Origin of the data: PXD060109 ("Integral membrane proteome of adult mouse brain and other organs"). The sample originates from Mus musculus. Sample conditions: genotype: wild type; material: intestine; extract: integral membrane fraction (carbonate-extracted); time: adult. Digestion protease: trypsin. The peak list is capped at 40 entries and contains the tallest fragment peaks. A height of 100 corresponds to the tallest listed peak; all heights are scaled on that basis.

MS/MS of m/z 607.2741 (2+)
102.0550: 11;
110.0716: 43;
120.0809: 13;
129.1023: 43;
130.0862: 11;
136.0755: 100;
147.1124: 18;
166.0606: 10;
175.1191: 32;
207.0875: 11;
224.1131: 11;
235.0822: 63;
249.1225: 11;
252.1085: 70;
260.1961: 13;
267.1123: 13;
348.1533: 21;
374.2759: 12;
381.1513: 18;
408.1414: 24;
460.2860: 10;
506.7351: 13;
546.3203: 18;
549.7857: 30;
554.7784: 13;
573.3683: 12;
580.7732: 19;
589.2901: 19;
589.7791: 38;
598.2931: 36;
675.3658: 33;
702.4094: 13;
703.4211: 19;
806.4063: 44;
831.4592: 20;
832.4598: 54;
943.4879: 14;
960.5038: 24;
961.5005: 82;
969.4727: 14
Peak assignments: 136.0755 [imm Y], 806.4063 [y7], 129.1023 [y1-H2O], 675.3658 [y6], 408.1414 [b3], 546.3203 [y5], 147.1124 [y1], 969.4727 [y8], 374.2759 [y3], 130.0862 [y1-NH3], 102.0550 [imm E]
Possible sequences:
  [Formyl]-SEYMEGDVKK 50%
  S[Formyl]EYMEGDVKK 35%
Protein: Aminopeptidase N (Anpep, P97449); Precursor neutral mass: 1212.534 Da